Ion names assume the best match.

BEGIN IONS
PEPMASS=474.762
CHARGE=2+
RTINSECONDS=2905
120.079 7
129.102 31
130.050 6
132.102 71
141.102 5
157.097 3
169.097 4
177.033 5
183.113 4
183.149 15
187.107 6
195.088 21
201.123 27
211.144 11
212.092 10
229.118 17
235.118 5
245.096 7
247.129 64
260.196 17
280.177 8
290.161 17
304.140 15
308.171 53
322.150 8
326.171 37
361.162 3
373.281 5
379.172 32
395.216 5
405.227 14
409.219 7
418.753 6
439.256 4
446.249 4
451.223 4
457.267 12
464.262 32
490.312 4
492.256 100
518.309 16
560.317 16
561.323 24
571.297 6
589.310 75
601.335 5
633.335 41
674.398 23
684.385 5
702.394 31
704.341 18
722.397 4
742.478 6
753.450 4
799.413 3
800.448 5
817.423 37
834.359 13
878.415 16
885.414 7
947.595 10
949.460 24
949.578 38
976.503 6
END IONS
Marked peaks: 132.102 y1 +L | 247.129 y2 +D | 457.267 y4 +PL | 322.150 b3 +SPH | 379.172 b4 +G | 492.256 b5 +I | 589.310 b6 +P | 702.394 b7 +L | 817.423 b8 +D | 409.219 b8++ | 229.118 y2-H2O | 439.256 y4-H2O | 304.140 b3-H2O | 361.162 b4-H2O | 571.297 b6-H2O | 684.385 b7-H2O | 799.413 b8-H2O | 157.097 a2 | 464.262 a5 | 674.398 a7 | 183.149 internal IP-CO | 195.088 internal HG | 211.144 internal IP | 235.118 internal PH | 308.171 internal HGI | 326.171 internal PLD | 405.227 internal PHGI
Call: SPHGIPLDL
Match confidence: 75%
Other contenders: SPHGIPIDL (confidence 20%)
The sequence fits with Ile and with Leu.
Neutral mass: 947.509 Da

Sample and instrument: The analysed material came from Homo sapiens. The sample: strain: C1R.B*07:02; material: B-lymphoblastoid cells; genotype: transfected with HLA-B*07:02; treatment: uninfected; extract: HLA class I peptides immunopurified with W6/32 antibody; fraction: pool 3. Enzyme field: none; sample not digested. The peptides were measured on Q Exactive.